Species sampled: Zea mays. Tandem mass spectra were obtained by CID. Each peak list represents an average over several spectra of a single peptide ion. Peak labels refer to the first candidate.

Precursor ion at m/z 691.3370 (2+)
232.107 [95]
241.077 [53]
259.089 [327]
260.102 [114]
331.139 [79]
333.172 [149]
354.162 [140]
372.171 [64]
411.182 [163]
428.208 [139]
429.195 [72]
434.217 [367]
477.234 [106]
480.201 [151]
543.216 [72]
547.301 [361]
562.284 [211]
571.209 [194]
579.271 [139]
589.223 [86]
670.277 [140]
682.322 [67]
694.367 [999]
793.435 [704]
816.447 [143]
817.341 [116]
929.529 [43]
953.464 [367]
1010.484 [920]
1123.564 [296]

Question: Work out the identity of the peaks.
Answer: y3 333.17; y4 434.22; y5 547.30; y6 694.37; y7 793.44; y8 953.46; y8++ 477.23; y9 1010.48; y10 1123.56; y10++ 562.28; b2 259.09; b3 372.17; b4 429.20; b5 589.22; b2-H2O 241.08; b3-H2O 354.16; b4-H2O 411.18; b5-H2O 571.21; b6-H2O 670.28; b7-H2O 817.34; p-H2O++ 682.32; int. C[Carbamidomethyl]V-CO 232.11; int. C[Carbamidomethyl]V 260.10; int. LGC[Carbamidomethyl] 331.14

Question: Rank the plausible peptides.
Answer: {"EELGC[Carbamidomethyl]VFLTGEK": "confident"}

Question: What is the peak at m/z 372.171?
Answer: At m/z 372.171 the ion is b3, which denotes the first 3 residues (EEL), charge 1+.

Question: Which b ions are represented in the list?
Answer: b2, b3, b4 and b5.

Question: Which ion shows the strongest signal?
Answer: The peak at m/z 694.367 is assigned to y6, which represents the last 6 residues (FLTGEK), charge 1+.

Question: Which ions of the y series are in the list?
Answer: y3, y4, y5, y6, y7, y8, y9 and y10.